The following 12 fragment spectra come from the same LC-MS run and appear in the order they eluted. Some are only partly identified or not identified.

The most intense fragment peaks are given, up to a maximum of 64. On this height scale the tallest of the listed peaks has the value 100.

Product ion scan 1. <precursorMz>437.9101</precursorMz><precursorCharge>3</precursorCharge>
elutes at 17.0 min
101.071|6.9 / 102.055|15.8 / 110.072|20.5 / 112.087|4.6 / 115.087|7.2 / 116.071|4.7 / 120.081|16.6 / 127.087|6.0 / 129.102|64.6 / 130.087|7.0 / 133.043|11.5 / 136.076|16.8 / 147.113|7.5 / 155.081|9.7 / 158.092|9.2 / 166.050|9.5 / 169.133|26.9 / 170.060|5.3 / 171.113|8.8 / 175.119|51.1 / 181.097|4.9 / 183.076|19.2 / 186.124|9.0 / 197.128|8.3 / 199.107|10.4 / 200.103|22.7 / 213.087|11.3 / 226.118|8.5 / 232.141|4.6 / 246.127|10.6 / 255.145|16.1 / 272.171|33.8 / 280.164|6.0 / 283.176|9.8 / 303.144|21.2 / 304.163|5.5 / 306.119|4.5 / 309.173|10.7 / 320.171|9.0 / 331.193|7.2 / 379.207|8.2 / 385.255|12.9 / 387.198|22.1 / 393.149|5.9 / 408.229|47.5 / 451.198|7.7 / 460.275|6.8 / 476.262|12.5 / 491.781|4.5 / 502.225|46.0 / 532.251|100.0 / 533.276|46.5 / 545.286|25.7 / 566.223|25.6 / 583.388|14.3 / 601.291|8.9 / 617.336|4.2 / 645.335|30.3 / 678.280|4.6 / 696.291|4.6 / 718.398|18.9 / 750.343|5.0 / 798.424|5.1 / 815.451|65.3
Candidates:
1. AQTPVPGKGPFGR (confident)
Explained intensity: 29%
Protein: Rho guanine nucleotide exchange factor 2 (ARHGEF2, Q92974)
Location: 453-465
Fragment matches:
m/z 101.071: imm. Q
m/z 112.087: imm. R-NH3
m/z 120.081: imm. F
m/z 158.092: y_1-NH3+
m/z 175.119: y_1+
m/z 183.076: b_2-NH3+
m/z 200.103: b_2+
m/z 232.141: y_2+
m/z 283.176: PGK internal
m/z 331.193: y_6++
m/z 379.207: y_3+
m/z 408.229: y_8++
m/z 476.262: y_4+
m/z 718.398: y_7+
m/z 798.424: y_8-NH3+
m/z 815.451: y_8+

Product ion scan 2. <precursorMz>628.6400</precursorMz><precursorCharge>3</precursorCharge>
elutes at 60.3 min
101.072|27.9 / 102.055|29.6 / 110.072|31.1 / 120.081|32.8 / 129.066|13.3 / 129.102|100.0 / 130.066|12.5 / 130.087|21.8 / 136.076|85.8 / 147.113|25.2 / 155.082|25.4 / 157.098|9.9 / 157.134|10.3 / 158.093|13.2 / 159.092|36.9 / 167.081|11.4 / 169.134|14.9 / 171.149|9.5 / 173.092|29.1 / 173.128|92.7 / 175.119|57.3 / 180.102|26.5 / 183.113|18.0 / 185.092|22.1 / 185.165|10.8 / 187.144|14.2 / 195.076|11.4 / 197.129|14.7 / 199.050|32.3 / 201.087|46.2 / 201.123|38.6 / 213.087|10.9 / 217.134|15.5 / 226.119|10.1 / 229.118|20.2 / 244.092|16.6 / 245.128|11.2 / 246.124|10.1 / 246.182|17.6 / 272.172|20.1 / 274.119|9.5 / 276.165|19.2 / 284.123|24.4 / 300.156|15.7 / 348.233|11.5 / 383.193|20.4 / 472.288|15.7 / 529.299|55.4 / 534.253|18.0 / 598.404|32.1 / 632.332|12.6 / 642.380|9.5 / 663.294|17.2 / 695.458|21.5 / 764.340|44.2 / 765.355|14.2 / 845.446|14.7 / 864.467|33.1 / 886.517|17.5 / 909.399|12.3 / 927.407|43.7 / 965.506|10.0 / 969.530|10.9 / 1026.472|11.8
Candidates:
1. AEVVETTQVYTEEETR (probable)
Explained intensity: 30%
Protein: Plectin (PLEC, Q15149)
Location: 3686-3701
Fragment matches:
m/z 101.072: imm. Q
m/z 102.055: imm. E
m/z 136.076: imm. Y
m/z 158.093: y_1-NH3+
m/z 173.092: a_2+
m/z 175.119: y_1+
m/z 201.087: b_2+
m/z 276.165: y_2+
m/z 300.156: b_3+
m/z 534.253: y_4+
m/z 663.294: y_5+
m/z 764.340: y_6+
m/z 909.399: y_7-H2O+
m/z 927.407: y_7+
m/z 1026.472: y_8+

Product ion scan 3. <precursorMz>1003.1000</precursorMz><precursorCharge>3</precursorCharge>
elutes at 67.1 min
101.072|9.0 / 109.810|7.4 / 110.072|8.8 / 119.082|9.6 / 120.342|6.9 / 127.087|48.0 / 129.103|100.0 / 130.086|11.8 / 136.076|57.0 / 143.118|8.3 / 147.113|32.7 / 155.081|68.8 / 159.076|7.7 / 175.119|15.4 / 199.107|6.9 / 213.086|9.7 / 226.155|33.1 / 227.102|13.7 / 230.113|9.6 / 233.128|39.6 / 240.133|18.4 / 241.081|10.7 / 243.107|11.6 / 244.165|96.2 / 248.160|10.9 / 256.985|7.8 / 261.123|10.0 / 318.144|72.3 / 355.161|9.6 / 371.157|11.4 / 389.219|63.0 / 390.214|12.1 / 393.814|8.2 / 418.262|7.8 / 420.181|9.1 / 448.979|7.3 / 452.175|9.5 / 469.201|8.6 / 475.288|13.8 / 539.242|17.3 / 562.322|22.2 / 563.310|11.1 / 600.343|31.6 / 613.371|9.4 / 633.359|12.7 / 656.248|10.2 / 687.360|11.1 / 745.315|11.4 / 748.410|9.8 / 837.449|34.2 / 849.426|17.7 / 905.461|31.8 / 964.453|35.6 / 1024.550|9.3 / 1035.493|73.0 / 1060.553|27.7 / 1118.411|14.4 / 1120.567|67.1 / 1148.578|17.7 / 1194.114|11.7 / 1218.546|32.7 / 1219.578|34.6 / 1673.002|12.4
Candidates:
1. EDEKGDDVDDPENQN[+0.9840]SALADTDASGGLTK (unlikely)
2. EDEKGDDVDDPEN[+0.9840]QNSALADTDASGGLTK (unlikely)
3. EDEKGDDVDDPENQ[+0.9840]NSALADTDASGGLTK (unlikely)
4. EDEKGDDVDDPENQNSALADTDASGGLTK with an M+1 precursor (unlikely)
Protein: A-kinase anchor protein 12 (AKAP12, Q02952)
Location: 1697-1725
Fragment matches (top candidate):
m/z 101.072: imm. Q
m/z 129.103: y_1-H2O+
m/z 130.086: y_1-NH3+
m/z 147.113: y_1+
m/z 248.160: y_2+
m/z 418.262: y_4+
m/z 475.288: y_5+
m/z 562.322: y_6+
m/z 633.359: y_7+
m/z 656.248: b_6-H2O+
m/z 849.426: y_9+
m/z 964.453: y_10+
m/z 1035.493: y_11+
m/z 1118.411: b_10+
m/z 1148.578: y_12+

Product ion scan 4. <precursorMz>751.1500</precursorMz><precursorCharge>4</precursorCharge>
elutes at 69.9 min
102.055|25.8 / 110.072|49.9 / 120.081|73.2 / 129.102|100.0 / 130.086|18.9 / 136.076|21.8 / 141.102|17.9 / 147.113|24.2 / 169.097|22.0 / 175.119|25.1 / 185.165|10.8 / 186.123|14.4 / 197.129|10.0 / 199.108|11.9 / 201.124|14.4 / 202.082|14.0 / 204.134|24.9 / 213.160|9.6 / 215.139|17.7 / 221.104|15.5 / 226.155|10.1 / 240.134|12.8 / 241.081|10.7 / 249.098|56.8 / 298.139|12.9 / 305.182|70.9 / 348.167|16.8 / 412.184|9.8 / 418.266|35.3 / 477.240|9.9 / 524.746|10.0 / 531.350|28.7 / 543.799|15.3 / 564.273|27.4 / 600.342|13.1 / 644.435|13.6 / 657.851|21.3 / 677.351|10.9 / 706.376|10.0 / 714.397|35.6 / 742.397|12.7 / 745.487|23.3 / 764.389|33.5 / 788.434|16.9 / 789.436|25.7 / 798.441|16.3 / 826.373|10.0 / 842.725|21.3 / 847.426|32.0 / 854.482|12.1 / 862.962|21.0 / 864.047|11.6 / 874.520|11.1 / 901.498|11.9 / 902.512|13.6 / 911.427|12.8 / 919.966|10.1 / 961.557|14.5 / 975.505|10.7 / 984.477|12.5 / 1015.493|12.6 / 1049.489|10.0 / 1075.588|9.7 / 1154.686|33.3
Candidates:
1. KIREESNTKIDLPAEN[+0.9840]SNSETIIITGK (possible)
2. KIREESNTKIDLPAENSNSETIIITGK with an M+1 precursor (possible)
3. KIREESNTKIDLPAENSN[+0.9840]SETIIITGK (unlikely)
Protein: Vigilin (HDLBP, Q00341)
Location: 606-632
Fragment matches (top candidate):
m/z 102.055: imm. E
m/z 129.102: y_1-H2O+
m/z 130.086: y_1-NH3+
m/z 147.113: y_1+
m/z 186.123: y_2-H2O+
m/z 201.124: y_4-NH3++
m/z 204.134: y_2+
m/z 298.139: PAE internal
m/z 305.182: y_3+
m/z 418.266: y_4+
m/z 531.350: y_5+
m/z 543.799: b_9++
m/z 600.342: b_10++
m/z 644.435: y_6+
m/z 657.851: b_11++
m/z 714.397: b_12++
m/z 745.487: y_7+
m/z 789.436: b_14-H2O++
m/z 798.441: b_14++
m/z 862.962: b_15++
m/z 874.520: y_8+
m/z 961.557: y_9+

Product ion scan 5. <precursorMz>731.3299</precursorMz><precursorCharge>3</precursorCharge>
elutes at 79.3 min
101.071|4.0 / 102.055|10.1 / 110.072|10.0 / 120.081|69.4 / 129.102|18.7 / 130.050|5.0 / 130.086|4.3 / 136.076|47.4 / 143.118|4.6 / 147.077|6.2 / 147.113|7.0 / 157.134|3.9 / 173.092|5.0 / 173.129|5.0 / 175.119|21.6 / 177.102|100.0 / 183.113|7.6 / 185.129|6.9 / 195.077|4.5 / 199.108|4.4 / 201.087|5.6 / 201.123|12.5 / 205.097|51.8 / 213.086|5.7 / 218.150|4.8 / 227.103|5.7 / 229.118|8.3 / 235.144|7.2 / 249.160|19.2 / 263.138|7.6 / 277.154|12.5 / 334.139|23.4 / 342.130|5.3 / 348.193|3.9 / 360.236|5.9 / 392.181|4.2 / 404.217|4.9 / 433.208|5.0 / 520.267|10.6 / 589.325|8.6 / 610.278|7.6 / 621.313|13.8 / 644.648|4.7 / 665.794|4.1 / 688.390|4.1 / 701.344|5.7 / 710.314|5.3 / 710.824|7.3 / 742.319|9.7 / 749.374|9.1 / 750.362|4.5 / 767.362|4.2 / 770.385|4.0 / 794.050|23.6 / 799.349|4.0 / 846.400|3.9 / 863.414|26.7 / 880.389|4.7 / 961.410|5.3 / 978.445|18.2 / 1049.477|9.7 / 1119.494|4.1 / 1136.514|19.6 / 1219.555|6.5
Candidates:
1. GFEVYLAEM[+15.9949]SADNQTC[+57.0215]GKR (confident)
Explained intensity: 75%
Protein: YLP motif-containing protein 1 (YLPM1, P49750)
Location: 1952-1970
Fragment matches:
m/z 101.071: imm. Q
m/z 102.055: imm. E
m/z 120.081: imm. F
m/z 136.076: imm. Y
m/z 157.134: LA-CO internal
m/z 173.092: AE-CO internal
m/z 175.119: y_1+
m/z 177.102: a_2+
m/z 185.129: LA internal
m/z 201.087: AE internal
m/z 201.123: EV-CO internal
m/z 205.097: b_2+
m/z 229.118: EV internal
m/z 235.144: VY-CO internal
m/z 249.160: YL-CO internal
m/z 263.138: VY internal
m/z 277.154: YL internal
m/z 334.139: b_3+
m/z 348.193: YLA internal
m/z 360.236: y_3+
m/z 392.181: EVY internal
m/z 433.208: b_4+
m/z 520.267: y_4+
m/z 621.313: y_5+
m/z 710.314: y_13-CH4SO++
m/z 742.319: y_13++
m/z 749.374: y_6+
m/z 863.414: y_7+
m/z 880.389: y_15++
m/z 961.410: y_8-NH3+
m/z 978.445: y_8+
m/z 1049.477: y_9+
m/z 1119.494: y_10-NH3+
m/z 1136.514: y_10+
m/z 1219.555: y_11-CH4SO+

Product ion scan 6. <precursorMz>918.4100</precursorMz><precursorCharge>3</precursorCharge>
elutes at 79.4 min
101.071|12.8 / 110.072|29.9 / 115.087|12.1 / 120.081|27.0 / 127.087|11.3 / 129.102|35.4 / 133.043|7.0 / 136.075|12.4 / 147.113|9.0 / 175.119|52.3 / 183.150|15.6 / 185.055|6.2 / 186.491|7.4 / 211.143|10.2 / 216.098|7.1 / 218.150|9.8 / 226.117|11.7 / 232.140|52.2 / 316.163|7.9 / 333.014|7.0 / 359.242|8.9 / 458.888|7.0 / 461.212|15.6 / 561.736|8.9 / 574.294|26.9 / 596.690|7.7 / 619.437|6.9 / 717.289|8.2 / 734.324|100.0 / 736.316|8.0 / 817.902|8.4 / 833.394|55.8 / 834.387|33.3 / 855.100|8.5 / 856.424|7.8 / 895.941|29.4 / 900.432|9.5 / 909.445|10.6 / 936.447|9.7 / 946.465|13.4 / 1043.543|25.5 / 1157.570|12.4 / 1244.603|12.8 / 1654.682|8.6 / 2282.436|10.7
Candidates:
1. SGGPQANLHDAC[+57.0215]QGDSGGPLVC[+57.0215]LNDGR with an M+1 precursor (likely)
2. SGGPQAN[+0.9840]LHDAC[+57.0215]QGDSGGPLVC[+57.0215]LNDGR (unlikely)
The extra dalton could be deamidation or an isotope peak.
Fragment matches (top candidate):
m/z 101.071: imm. Q
m/z 110.072: imm. H
m/z 133.043: imm. C(cam)
m/z 175.119: y_1+
m/z 183.150: PL-CO internal
m/z 211.143: PL internal
m/z 226.117: PQ internal
m/z 232.140: y_2+
m/z 461.212: y_4+
m/z 574.294: y_5+
m/z 717.289: y_6-NH3+
m/z 734.324: y_6+
m/z 833.394: y_7+
m/z 1157.570: y_11+
m/z 1244.603: y_12+

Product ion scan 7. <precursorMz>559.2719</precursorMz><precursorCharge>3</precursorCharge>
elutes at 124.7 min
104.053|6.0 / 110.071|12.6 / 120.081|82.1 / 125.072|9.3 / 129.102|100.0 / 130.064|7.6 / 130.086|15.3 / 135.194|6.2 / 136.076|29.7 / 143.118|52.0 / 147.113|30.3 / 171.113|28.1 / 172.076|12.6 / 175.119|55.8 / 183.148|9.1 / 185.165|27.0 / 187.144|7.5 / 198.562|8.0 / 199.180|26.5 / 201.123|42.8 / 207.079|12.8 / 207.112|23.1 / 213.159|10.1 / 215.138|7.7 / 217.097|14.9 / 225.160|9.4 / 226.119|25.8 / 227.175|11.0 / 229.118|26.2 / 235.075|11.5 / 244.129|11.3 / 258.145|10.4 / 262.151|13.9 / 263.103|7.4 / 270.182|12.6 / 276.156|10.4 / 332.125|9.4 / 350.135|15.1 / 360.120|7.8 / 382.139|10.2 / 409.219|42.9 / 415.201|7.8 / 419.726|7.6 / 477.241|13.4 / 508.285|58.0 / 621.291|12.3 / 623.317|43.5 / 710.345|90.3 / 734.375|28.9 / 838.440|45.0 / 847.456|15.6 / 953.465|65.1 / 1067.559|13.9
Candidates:
1. M[+15.9949]SFDIIDKSDVFSR (confident)
Explained intensity: 56%
Protein: SURP and G-patch domain-containing protein 2 (SUGP2, Q8IX01)
Location: 314-327
Fragment matches:
m/z 104.053: imm. M
m/z 120.081: imm. F
m/z 175.119: y_1+
m/z 199.180: II-CO internal
m/z 201.123: DI-CO internal
m/z 207.079: a_2+
m/z 227.175: II internal
m/z 229.118: DI internal
m/z 235.075: b_2+
m/z 244.129: DK internal
m/z 262.151: y_2+
m/z 263.103: FD internal
m/z 332.125: SFD-H2O internal
m/z 350.135: SFD internal
m/z 382.139: b_3+
m/z 409.219: y_3+
m/z 419.726: y_7++
m/z 477.241: y_8++
m/z 508.285: y_4+
m/z 623.317: y_5+
m/z 710.345: y_6+
m/z 838.440: y_7+
m/z 953.465: y_8+

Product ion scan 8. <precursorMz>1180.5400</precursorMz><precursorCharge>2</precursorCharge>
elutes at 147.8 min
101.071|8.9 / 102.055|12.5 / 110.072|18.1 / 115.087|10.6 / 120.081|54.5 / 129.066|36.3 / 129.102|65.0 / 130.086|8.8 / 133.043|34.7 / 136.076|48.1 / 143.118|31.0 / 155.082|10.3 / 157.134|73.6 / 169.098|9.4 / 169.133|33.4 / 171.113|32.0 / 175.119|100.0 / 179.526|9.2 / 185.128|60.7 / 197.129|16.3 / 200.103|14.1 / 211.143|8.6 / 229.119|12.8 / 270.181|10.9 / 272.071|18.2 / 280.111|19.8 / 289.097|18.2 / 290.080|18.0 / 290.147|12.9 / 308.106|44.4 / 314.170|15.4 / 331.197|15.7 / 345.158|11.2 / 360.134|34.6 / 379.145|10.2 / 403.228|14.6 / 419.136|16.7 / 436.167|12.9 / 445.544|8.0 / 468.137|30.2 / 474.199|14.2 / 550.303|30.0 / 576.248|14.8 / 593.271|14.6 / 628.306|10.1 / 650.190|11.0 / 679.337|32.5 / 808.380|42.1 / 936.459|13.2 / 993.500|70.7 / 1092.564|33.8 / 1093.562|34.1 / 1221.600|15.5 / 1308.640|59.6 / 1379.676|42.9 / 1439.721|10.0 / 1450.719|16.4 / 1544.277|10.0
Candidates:
1. ALEC[+57.0215]FC[+57.0215]QAASEVGKEEFLDR with an M+1 precursor (probable)
Explained intensity: 67%
Protein: Nuclear pore complex protein Nup160 (NUP160, Q12769)
Location: 926-945
Fragment matches:
m/z 101.071: imm. Q
m/z 102.055: imm. E
m/z 120.081: imm. F
m/z 133.043: imm. C(cam)
m/z 157.134: a_2+
m/z 175.119: y_1+
m/z 185.128: b_2+
m/z 200.103: QA internal
m/z 229.119: EV internal
m/z 272.071: EC[+57.0215]-H2O internal
m/z 280.111: C[+57.0215]F-CO internal
m/z 289.097: C[+57.0215]Q internal
m/z 290.080: EC[+57.0215] internal
m/z 290.147: y_2+
m/z 308.106: C[+57.0215]F internal
m/z 314.170: b_3+
m/z 360.134: C[+57.0215]QA internal
m/z 403.228: y_3+
m/z 436.167: FC[+57.0215]Q internal
m/z 468.137: C[+57.0215]FC[+57.0215] internal
m/z 474.199: b_4+
m/z 550.303: y_4+
m/z 679.337: y_5+
m/z 808.380: y_6+
m/z 993.500: y_8+
m/z 1092.564: y_9+
m/z 1093.562: y_9+ iso1
m/z 1221.600: y_10+
m/z 1308.640: y_11+
m/z 1379.676: y_12+
m/z 1450.719: y_13+

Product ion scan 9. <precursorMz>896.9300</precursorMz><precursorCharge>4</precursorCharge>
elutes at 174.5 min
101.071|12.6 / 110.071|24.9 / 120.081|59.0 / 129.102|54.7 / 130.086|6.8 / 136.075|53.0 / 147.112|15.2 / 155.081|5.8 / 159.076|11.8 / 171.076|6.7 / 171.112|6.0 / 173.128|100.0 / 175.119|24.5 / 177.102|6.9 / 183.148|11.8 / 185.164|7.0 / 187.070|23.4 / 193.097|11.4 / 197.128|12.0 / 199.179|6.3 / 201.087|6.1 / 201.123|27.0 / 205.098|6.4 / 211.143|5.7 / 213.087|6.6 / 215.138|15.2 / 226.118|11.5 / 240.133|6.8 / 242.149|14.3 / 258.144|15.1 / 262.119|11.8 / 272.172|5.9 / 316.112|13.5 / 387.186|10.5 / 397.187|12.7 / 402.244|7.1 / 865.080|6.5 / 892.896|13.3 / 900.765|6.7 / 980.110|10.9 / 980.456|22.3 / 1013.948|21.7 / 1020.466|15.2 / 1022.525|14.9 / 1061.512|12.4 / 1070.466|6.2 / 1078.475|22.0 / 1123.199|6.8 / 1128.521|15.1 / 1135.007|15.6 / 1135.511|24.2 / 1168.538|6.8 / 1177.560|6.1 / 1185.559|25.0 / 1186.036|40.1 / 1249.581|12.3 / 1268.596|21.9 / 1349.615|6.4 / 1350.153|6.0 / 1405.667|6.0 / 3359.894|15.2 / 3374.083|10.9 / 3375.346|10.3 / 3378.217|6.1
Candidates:
1. SLGEEIQESLKTLENQSHETLERENQEC[+57.0215]PR with an M+1 precursor (probable)
Explained intensity: 39%
Protein: Nestin (NES, P48681)
Location: 548-577
Fragment matches:
m/z 101.071: imm. Q
m/z 110.071: imm. H
m/z 173.128: a_2+
m/z 175.119: y_1+
m/z 201.123: b_2+
m/z 240.133: b_3-H2O+
m/z 258.144: b_3+
m/z 272.172: y_2+
m/z 316.112: GEE internal
m/z 387.186: b_4+
m/z 892.896: y_14++
m/z 1013.948: y_16++
m/z 1070.466: y_8-H2O+
m/z 1078.475: y_17++
m/z 1128.521: y_28+++
m/z 1135.007: y_18++
m/z 1135.511: y_18++ iso1
m/z 1185.559: y_19++
m/z 1249.581: y_20++
m/z 1405.667: y_23-NH3++

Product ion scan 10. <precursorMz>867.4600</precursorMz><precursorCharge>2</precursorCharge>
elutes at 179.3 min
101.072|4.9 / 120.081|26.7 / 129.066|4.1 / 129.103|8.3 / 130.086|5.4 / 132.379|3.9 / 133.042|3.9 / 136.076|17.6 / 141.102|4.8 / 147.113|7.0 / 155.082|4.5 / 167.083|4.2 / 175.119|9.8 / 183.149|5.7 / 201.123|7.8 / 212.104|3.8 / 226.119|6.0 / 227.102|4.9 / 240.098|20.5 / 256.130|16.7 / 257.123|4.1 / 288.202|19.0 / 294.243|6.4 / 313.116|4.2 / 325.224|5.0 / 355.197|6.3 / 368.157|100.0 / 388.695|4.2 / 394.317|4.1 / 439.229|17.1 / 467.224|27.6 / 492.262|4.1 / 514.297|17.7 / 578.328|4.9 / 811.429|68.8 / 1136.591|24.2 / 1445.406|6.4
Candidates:
1. QQQ[+0.9840]VLPLDPAEPEIR (unlikely)
2. QQQVLPLDPAEPEIR with an M+1 precursor (unlikely)
3. Q[+0.9840]QQVLPLDPAEPEIR (unlikely)
Protein: Retinoic acid-induced protein 1 (RAI1, Q7Z5J4)
Location: 1562-1576
Fragment matches (top candidate):
m/z 101.072: a_1+
m/z 175.119: y_1+
m/z 227.102: EP internal
m/z 240.098: b_2-NH3+
m/z 257.123: b_2+
m/z 288.202: y_2+
m/z 368.157: b_3-H2O+
m/z 467.224: b_4-H2O+
m/z 514.297: y_4+
m/z 811.429: y_7+
m/z 1136.591: y_10+

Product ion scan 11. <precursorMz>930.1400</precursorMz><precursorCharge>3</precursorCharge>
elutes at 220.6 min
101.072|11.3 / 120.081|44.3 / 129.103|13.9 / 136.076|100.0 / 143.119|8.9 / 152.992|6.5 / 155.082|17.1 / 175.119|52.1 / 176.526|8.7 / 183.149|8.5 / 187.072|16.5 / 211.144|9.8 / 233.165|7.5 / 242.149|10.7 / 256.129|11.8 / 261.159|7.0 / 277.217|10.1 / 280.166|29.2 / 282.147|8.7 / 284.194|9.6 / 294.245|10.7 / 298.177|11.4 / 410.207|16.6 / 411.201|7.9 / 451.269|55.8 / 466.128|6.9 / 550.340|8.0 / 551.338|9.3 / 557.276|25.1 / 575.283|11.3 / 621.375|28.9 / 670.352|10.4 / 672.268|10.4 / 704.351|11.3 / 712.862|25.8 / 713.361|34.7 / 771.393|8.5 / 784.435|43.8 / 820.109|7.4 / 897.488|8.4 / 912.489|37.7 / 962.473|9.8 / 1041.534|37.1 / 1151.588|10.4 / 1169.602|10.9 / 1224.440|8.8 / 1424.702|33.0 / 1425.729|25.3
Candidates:
1. EGLQFIQSPLSYPGTQEQYAVYLR with an M+1 precursor (probable)
Explained intensity: 82%
Protein: Zinc finger CCCH domain-containing protein 7A (ZC3H7A, Q8IWR0)
Location: 17-40
Fragment matches:
m/z 101.072: imm. Q
m/z 120.081: imm. F
m/z 136.076: imm. Y
m/z 155.082: PG internal
m/z 175.119: y_1+
m/z 183.149: PL-CO internal
m/z 187.072: b_2+
m/z 211.144: PL internal
m/z 233.165: FI-CO internal
m/z 242.149: LQ internal
m/z 256.129: PGT internal
m/z 261.159: FI internal
m/z 280.166: SPL-H2O internal
m/z 282.147: b_3-H2O+
m/z 298.177: SPL internal
m/z 410.207: b_4-H2O+
m/z 451.269: y_3+
m/z 550.340: y_4+
m/z 551.338: y_4+ iso1
m/z 557.276: b_5-H2O+
m/z 575.283: b_5+
m/z 621.375: y_5+
m/z 670.352: b_6-H2O+
m/z 704.351: y_12-NH3++
m/z 712.862: y_12++
m/z 713.361: y_12++ iso1
m/z 784.435: y_6+
m/z 912.489: y_7+
m/z 1041.534: y_8+
m/z 1151.588: y_9-H2O+
m/z 1169.602: y_9+
m/z 1424.702: y_12+

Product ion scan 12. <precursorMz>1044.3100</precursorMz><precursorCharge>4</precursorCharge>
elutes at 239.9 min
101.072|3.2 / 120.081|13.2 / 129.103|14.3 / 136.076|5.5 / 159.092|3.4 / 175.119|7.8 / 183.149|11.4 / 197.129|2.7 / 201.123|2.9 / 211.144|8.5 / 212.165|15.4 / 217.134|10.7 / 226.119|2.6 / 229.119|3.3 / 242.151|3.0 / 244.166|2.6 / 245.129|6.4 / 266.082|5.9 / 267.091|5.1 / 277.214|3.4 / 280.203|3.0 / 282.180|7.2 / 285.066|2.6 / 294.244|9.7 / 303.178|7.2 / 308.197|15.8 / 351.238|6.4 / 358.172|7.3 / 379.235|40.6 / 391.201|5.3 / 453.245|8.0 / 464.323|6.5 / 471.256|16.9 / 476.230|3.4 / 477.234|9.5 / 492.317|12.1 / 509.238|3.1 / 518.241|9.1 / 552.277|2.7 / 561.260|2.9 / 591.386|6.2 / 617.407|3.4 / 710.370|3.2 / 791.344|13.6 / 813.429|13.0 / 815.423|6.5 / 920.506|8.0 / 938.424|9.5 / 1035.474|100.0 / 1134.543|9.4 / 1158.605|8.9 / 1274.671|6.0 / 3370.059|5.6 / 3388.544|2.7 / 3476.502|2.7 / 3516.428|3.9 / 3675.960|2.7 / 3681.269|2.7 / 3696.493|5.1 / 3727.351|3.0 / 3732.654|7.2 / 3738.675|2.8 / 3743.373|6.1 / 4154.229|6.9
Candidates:
1. DNKIPSDLLDKEFLPILQEEPLPPLALVPFTEEEQR with an M+1 precursor (probable)
Explained intensity: 64%
Protein: GRB10-interacting GYF protein 2 (GIGYF2, Q6Y7W6)
Location: 55-90
Fragment matches:
m/z 101.072: imm. Q
m/z 120.081: imm. F
m/z 175.119: y_1+
m/z 183.149: IP-CO internal
m/z 197.129: VP internal
m/z 201.123: DL-CO internal
m/z 211.144: IP internal
m/z 217.134: PF-CO internal
m/z 229.119: DL internal
m/z 242.151: LQ internal
m/z 245.129: PF internal
m/z 282.180: PLA internal
m/z 303.178: y_2+
m/z 308.197: PLP internal
m/z 358.172: b_3+
m/z 379.235: PPLA internal
m/z 453.245: b_4-H2O+
m/z 471.256: b_4+
m/z 492.317: PPLAL internal
m/z 509.238: y_8-H2O++
m/z 518.241: y_8++
m/z 561.260: y_4+
m/z 591.386: PPLALV internal
m/z 710.370: PILQEE internal
m/z 813.429: y_14++
m/z 938.424: y_7+
m/z 1035.474: y_8+
m/z 1134.543: y_9+
m/z 1274.671: b_22++

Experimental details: Source organism: Homo sapiens. Conditions of this sample: strain: primary human umbilical vein endothelial cells (HUVEC); material: cells; extract: nuclear protein fraction; treatment: untreated control; method: Q Exactive, data-dependent label-free. Proteolytic enzyme: trypsin. Ions fragmented via HCD.